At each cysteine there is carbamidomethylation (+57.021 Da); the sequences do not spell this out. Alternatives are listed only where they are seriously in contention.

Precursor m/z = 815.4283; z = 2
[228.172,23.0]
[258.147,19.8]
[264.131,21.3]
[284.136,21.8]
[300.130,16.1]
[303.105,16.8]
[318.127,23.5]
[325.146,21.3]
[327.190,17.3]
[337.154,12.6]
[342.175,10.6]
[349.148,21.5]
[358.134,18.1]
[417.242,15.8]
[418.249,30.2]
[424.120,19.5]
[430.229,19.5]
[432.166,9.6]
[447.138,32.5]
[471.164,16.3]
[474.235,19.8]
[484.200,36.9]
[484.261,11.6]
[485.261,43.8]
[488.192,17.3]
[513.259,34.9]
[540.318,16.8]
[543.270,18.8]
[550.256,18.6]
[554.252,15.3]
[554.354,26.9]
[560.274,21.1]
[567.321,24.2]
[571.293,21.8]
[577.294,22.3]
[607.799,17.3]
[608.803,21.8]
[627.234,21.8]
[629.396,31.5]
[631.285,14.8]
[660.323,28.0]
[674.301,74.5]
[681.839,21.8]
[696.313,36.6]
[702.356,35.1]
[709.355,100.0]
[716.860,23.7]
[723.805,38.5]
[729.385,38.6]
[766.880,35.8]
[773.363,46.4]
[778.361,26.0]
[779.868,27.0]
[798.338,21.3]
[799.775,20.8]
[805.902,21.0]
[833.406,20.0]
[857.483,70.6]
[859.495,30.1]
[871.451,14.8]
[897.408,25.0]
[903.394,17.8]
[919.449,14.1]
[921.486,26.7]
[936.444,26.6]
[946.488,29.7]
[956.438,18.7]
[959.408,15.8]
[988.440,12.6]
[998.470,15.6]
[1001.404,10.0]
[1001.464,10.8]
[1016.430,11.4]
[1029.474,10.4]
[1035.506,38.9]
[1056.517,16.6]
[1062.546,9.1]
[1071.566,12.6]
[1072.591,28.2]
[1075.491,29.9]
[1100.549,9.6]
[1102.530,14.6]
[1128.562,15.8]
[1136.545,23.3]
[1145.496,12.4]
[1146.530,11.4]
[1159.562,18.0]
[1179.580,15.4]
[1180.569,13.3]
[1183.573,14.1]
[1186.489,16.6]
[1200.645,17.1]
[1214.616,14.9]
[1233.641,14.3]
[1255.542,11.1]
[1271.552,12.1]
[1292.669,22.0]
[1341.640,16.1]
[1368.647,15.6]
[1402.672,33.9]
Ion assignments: 228.172 b2; 417.242 y4; 430.229 b4; 629.396 y6; 674.301 b6; 773.363 b7; 857.483 y8; 1001.464 b9; 1071.566 y10; 1100.549 b10; 1200.645 y11; 1402.672 y13
Proposed peptides: {"VKDSEDVPMVLVGNK": "99%"}
PTMs: none; Molecular formula: C70H120N18O24S; Calculated monoisotopic mass: 1628.8444 Da; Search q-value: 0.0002; Order taken from the database: V1-K2, D3-S4, P8-M9, V12-K15

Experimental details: The material is from Mus musculus. The protease used was trypsin. Recorded on timsTOF Pro. Processing: isotope clusters collapsed and converted to charge 1; other peaks left as measured.